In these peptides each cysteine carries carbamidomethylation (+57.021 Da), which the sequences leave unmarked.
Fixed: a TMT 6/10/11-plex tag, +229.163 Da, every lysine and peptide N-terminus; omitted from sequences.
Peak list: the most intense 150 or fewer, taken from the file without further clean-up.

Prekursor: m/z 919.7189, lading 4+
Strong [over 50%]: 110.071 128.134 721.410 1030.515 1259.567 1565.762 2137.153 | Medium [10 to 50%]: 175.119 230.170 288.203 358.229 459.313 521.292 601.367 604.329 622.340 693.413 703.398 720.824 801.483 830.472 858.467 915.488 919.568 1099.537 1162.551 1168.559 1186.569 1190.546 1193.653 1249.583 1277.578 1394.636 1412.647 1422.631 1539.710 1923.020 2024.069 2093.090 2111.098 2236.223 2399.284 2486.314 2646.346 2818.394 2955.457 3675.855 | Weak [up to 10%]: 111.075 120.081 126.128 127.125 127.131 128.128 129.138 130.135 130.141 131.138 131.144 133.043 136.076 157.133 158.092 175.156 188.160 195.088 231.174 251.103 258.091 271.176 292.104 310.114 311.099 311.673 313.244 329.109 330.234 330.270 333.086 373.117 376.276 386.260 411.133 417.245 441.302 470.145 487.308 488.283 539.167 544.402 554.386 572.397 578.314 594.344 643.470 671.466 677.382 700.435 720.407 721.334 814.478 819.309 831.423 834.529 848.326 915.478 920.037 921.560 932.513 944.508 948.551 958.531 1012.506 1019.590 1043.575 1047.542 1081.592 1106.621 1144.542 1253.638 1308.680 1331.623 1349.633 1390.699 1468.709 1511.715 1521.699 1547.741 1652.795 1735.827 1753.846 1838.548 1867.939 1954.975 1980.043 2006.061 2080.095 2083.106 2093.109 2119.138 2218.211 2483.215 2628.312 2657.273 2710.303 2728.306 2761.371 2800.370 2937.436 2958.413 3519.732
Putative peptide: QYTVHGDCSYVLTKPCDSSAFTVLAELR
Conf.: secure
Theoretical neutral mass: 3674.8478 Da
Explained intensity: 86%
Backbone bonds with an ion: 27 of 27
Source protein: Mucin-5AC (MUC5AC, P98088)
Residues: 449-476
Measured neutral mass: 3674.846 Da
Stretches of unproven order: none
Explained peaks:
175.119	y1
288.203	y2
417.245	y3
488.283	y4
601.367	y5
700.435	y6
801.483	y7
948.551	y8
1019.590	y9
1106.621	y10
1193.653	y11
1308.680	y12
1468.709	y13
1565.762	y14
1923.020	y15
2024.069	y16
2137.153	y17
2236.223	y18
2399.284	y19
2486.314	y20
2646.346	y21
2761.371	y22
2818.394	y23
2955.457	y24
358.229	b1
521.292	b2
622.340	b3
721.410	b4
858.467	b5
915.488	b6
1030.515	b7
1190.546	b8
1277.578	b9
720.824	b10++
1539.710	b11
1652.795	b12
1753.846	b13
2111.098	b14
2483.215	b17
2657.273	b19
2728.306	b20
158.092	y1-NH3
271.176	y2-NH3
1547.741	y14-H2O
2006.061	y16-H2O
2119.138	y17-H2O
2218.211	y18-H2O
2800.370	y23-H2O
2937.436	y24-H2O
604.329	b3-H2O
703.398	b4-H2O
1012.506	b7-H2O
1259.567	b9-H2O
1422.631	b10-H2O
1521.699	b11-H2O
1735.827	b13-H2O
2093.090	b14-H2O
1047.542	b14-NH3++
2710.303	b20-H2O
2958.413	b22-H2O
330.234	a1
594.344	a3
693.413	a4
830.472	a5
1162.551	a8
1249.583	a9
1511.715	a11
2083.106	a14
3675.855	precursor
195.088	internal HG
251.103	internal SY
258.091	internal PC
310.114	internal HGD
333.086	internal GDC
373.117	internal PCD
411.133	internal CSY
441.302	internal TK-H2O
459.313	internal TK
470.145	internal HGDC
554.386	internal LTK-H2O
572.397	internal LTK
671.466	internal VLTK
110.071	H immonium
120.081	F immonium
133.043	C(cam) immonium
136.076	Y immonium
230.170	cleaved tag
126.128	reporter ion
127.125	reporter ion
127.131	reporter ion
128.128	reporter ion
128.134	reporter ion
129.138	reporter ion
130.135	reporter ion
130.141	reporter ion
131.138	reporter ion
131.144	reporter ion
111.075	H immonium M+1
231.174	cleaved tag M+1

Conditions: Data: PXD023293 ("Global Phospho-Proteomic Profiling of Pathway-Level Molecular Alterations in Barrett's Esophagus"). Species: Homo sapiens. Sample details: material: esophageal biopsy; multiplexed: Barrett's esophagus, paired adjacent normal and non-Barrett's control biopsies. Proteolytic enzyme: trypsin. Instrument of acquisition: Q Exactive HF-X. Note that fragments of known charge are reported as if singly charged.